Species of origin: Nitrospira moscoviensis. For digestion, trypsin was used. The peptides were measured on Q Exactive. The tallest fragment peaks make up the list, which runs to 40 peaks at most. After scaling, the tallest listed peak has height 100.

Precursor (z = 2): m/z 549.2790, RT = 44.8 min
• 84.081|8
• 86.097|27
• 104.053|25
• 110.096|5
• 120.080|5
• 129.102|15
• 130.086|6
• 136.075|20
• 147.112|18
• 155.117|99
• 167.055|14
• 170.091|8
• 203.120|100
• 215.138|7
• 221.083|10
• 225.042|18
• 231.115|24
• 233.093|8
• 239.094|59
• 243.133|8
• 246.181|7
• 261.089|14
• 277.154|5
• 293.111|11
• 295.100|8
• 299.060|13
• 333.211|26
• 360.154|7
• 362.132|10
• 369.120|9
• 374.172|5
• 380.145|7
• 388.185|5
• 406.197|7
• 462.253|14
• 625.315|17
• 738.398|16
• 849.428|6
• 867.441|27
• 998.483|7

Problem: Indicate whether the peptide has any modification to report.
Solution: No modifications to list.

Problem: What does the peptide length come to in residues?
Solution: 9 residues in total.

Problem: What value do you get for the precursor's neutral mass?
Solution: 1096.543 Da, obtained as 2 × (m/z − 1.00728).

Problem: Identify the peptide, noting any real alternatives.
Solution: VMELYESVK [very high, 99%]

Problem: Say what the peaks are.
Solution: y(1) 147.112; y(2) 246.181; y(3) 333.211; y(4) 462.253; y(5) 625.315; y(6) 738.398; y(7) 867.441; y(8) 998.483; b(2) 231.115; b(3) 360.154; y(1)-H2O 129.102; y(1)-NH3 130.086; y(7)-H2O 849.428; a(2) 203.120; internal EL-CO 215.138; internal ME-CO 233.093; internal EL 243.133; internal ME 261.089; internal LY 277.154; internal YE 293.111; internal YES-H2O 362.132; internal MEL 374.172; internal YES 380.145; internal ELY-H2O 388.185; internal ELY 406.197; imm K-NH3 84.081; imm L/I 86.097; imm M 104.053; imm Y 136.075

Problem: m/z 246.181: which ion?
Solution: m/z 246.181 is due to y(2), that is, the last 2 residues (VK), charge 1+.

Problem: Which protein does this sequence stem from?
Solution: NADH-quinone oxidoreductase subunit D (nuoD, A0A0K2G6W7), residues 285 to 293.